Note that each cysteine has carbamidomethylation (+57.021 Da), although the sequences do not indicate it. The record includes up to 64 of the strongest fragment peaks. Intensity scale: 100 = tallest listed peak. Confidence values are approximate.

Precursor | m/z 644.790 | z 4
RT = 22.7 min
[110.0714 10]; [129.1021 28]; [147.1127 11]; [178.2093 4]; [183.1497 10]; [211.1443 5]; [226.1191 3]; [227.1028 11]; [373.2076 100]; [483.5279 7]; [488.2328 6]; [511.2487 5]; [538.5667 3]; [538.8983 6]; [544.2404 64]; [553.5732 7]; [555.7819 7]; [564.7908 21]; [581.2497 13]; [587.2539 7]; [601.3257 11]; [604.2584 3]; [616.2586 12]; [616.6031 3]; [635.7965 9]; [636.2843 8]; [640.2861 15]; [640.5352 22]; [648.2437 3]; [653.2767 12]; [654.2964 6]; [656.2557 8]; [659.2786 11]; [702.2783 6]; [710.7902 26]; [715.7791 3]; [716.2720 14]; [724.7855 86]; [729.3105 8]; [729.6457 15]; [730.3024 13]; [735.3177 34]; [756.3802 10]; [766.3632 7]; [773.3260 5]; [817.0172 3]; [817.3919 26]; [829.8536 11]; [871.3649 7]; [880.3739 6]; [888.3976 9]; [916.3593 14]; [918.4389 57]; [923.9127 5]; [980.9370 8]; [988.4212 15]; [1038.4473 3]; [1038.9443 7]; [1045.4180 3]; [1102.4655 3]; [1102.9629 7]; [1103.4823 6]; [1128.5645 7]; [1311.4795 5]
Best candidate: KNEEDGGADEHEHPLTSELDPEK
ID confidence: 0.99
PTMs: none
Chemical formula: C106H162N30O45
Calculated monoisotopic mass: 2575.1310 Da
Share of listed intensity explained: 78%
Bonds covered: 17 of 22
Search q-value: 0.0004
Neutral mass: 2575.131 Da
Annotated peaks:
  373.2076 y3
  724.7855 b13^2+
  918.4389 y8
  735.3177 b20^3+
  129.1021 y1-H2O
  817.3919 y7
  640.5352 prec-NH3^4+
  564.7908 y10^2+
  640.2861 prec-H2O^4+
  988.4212 b18^2+
  716.2720 b13-NH3^2+
  916.3593 b9
  730.3024 b7
  616.2586 b5
  227.1028 internal PE
  829.8536 b15^2+
  601.3257 y5
  147.1127 y1
  659.2786 b18^3+
  110.0714 imm. H
  183.1497 internal PL-CO
  888.3976 y15^2+
  656.2557 b12^2+
  980.9370 y18^2+
  1128.5645 y10
  766.3632 y13^2+
  553.5732 b15^3+
  483.5279 b13^3+
  1102.9629 y20^2+
  1038.9443 y19^2+ iso1
  587.2539 b16^3+
  555.7819 y10-H2O^2+
  871.3649 b16-H2O^2+
  880.3739 b16^2+
  488.2328 y4
  654.2964 y18^3+
  1103.4823 y20^2+ iso1
  1311.4795 b12
  211.1443 internal PL
  923.9127 b17^2+
  773.3260 b14^2+
  511.2487 y13^3+
  1045.4180 b10
  715.7791 b13-H2O^2+
  1038.4473 y19^2+
  1102.4655 b20^2+
  226.1191 b2-NH3

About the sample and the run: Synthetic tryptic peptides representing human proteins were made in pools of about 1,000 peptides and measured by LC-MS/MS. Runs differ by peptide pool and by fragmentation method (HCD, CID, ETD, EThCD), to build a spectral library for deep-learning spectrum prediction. Sample conditions: run type: standard; material: synthetic tryptic peptide pool. Data were collected with HCD fragmentation on Orbitrap Fusion ETD. No biological sample was used; the peptides were synthesised.